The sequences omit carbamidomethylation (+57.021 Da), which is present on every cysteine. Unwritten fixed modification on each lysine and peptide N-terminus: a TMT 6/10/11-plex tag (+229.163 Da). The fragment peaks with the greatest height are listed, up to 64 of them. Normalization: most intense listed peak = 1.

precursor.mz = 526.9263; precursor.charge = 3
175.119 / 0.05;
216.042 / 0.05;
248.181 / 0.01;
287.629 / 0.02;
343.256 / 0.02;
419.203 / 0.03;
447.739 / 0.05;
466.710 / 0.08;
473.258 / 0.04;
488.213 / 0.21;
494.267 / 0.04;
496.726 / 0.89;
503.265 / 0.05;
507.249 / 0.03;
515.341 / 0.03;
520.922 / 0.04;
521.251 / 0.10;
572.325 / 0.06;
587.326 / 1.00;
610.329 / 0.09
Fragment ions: 175.119: y(1), 287.629: y(3)^2, 496.726: y(6)^2, 343.256: b(1), 587.326: b(3), 503.265: b(6)^2, 488.213: y(6)-NH3^2, 494.267: p-H3PO4^3, 520.922: p-H2O^3, 521.251: p-NH3^3, 419.203: internal DFR, 216.042: immonium Y(ph)
Peptide call: LEDFRDY[Phospho]RR [90%]
Modifications: phosphorylation on Y7
Molecular formula: C63[13C]4H105N19[15N]O22P
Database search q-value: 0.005
Neutral mass: 1577.757 Da
Order not shown by the fragments: E2-D3, F4-D6, Y7-R8

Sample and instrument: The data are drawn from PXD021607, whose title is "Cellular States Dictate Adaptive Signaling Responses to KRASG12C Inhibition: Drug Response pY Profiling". The analysed material came from Homo sapiens. Protease for the digest: trypsin. Mass spectrometer used: Q Exactive.